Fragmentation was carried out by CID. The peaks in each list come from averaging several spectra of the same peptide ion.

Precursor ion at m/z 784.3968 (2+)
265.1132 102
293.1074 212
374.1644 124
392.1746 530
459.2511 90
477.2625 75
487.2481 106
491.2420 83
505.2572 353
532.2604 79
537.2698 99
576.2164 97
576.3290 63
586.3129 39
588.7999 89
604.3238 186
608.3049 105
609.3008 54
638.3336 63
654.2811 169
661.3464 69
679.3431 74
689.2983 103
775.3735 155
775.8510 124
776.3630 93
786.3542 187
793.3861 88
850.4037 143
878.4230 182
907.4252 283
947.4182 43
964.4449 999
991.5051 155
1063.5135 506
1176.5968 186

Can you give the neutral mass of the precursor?
It is 1566.779 Da, since (m/z − 1.00728) × 2 gives that value.

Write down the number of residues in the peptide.
It contains 16 residues.

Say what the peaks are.
y_11 (964.4449); b_3 (392.1746); y_12 (1063.5135); b_4 (505.2572); y_10 (907.4252); b_2 (293.1074); y_13 (1176.5968); b_5 (604.3238); y_9 (850.4037); b_3-H2O (374.1644); b_4-H2O (487.2481); y_6 (608.3049); a_2 (265.1132); y_5 (537.2698); y_8-NH3 (776.3630); y_13^2 (588.7999); y_8 (793.3861); y_12^2 (532.2604); a_4 (477.2625); y_7 (679.3431); b_6 (661.3464); y_14^2 (638.3336); a_5 (576.3290); y_6 iso1 (609.3008); y_11-NH3 (947.4182); b_5-H2O (586.3129)

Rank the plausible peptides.
EYVIVGGGNAAGYAAR 0.99

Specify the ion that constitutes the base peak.
m/z 964.4449 is assigned as y_11, that is, the last 11 residues (GGGNAAGYAAR), charge 1+.